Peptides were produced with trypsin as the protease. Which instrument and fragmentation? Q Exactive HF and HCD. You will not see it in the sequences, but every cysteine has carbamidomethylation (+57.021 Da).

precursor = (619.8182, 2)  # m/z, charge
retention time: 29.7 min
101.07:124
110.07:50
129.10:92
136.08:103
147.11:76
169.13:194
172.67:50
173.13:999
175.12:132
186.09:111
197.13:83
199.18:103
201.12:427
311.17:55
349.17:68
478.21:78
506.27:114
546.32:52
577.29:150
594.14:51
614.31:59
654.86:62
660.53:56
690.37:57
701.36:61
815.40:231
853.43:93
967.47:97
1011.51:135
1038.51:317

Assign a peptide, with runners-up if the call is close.
TVANYLVESDK (confidence 0.99)

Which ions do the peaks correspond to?
y1-H2O 129.10; Y immonium 136.08; y1 147.11; a2 173.13; int AN 186.09; b2 201.12; y3 349.17; y4 478.21; y5 577.29; y6 690.37; y7 853.43; y8 967.47; y9 1038.51

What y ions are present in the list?
y1, y3, y4, y5, y6, y7, y8 and y9.

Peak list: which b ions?
b2.

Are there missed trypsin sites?
No missed cleavages.